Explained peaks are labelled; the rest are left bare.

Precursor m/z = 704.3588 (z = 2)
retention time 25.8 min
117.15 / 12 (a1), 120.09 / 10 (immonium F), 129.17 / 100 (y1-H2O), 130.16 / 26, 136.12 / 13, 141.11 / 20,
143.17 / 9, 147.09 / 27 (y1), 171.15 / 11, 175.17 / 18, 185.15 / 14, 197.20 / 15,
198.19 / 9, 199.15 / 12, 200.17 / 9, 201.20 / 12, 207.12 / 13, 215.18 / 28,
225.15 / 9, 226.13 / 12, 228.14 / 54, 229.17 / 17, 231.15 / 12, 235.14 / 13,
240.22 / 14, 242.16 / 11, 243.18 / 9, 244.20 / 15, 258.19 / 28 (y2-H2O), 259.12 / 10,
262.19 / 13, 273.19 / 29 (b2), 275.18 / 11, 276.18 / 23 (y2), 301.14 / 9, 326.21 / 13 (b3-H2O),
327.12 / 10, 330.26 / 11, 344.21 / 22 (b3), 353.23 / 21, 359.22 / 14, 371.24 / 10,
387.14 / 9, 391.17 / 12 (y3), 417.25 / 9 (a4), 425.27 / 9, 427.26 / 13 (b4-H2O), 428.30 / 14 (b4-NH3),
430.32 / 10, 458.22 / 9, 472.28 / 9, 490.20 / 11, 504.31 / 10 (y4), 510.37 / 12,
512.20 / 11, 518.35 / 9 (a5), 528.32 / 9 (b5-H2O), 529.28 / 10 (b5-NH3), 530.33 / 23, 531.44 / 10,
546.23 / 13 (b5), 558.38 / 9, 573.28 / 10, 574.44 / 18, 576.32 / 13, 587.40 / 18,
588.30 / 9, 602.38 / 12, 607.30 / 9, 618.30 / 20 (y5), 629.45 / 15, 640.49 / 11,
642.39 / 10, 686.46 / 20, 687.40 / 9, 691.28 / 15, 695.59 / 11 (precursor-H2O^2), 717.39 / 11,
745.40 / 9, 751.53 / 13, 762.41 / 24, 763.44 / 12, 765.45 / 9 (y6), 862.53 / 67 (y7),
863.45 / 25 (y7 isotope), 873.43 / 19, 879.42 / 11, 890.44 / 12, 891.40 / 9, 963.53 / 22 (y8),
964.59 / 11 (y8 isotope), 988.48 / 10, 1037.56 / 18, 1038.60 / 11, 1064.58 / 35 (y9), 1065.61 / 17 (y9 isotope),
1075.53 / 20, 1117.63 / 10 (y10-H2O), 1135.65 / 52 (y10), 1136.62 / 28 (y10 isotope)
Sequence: (cam)-SKATTPFNLDEK
Certainty: 70%
Alternative assignments: anything else - 30%
Precursor neutral mass: 1406.703 Da

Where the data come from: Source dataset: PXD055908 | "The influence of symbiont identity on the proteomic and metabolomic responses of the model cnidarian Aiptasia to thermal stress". Species: Exaiptasia diaphana. Experimental condition: material: host tissue fraction (symbionts removed). Digest: trypsin. Acquisition details: instrument Orbitrap Fusion Lumos, fragmentation HCD. Fragments were measured at unit resolution, so match them within 0.5 m/z.